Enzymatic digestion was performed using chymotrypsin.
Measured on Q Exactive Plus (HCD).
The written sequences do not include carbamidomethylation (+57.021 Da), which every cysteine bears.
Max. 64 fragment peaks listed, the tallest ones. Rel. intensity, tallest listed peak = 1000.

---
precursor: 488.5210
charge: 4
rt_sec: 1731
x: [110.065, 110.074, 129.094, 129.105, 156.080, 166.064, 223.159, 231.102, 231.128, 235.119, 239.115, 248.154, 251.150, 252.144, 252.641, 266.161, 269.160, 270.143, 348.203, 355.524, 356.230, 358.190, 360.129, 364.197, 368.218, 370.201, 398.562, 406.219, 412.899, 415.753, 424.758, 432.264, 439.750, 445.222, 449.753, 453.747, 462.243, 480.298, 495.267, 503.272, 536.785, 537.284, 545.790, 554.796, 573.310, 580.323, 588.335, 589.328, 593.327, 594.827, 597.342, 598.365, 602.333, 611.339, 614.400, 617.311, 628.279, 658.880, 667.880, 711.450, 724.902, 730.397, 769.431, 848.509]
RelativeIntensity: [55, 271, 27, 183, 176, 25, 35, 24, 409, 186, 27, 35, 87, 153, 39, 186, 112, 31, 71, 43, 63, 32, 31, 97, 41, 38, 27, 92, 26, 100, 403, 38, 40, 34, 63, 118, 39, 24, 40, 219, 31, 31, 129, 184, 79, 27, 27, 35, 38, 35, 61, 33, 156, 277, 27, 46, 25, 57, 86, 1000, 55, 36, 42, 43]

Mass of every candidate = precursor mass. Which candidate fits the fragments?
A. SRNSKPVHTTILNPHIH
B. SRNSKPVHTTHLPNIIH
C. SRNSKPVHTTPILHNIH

Answer: A
For the b and y ions, the match counts are 14 for A, 9 for B and 9 for C.

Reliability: 99%
Marked peaks: b(11)(2+) = 611.34, imm. H = 110.07, y(4) = 503.27, b(10)(2+) = 554.80, y(1) = 156.08, b(11)-18(2+) = 602.33, b(10)-18(2+) = 545.79, b(8)(2+) = 453.75, y(2) = 269.16, y(3) = 406.22, y(2)-18 = 251.15, b(12)(2+) = 667.88, b(5) = 573.31, internal PHI = 348.20, b(12)-18(2+) = 658.88, b(13)(2+) = 724.90, y(5) = 617.31, b(7) = 769.43, b(9)-18(2+) = 495.27, internal LNPH = 462.24, b(10)(3+) = 370.20, y(6) = 730.40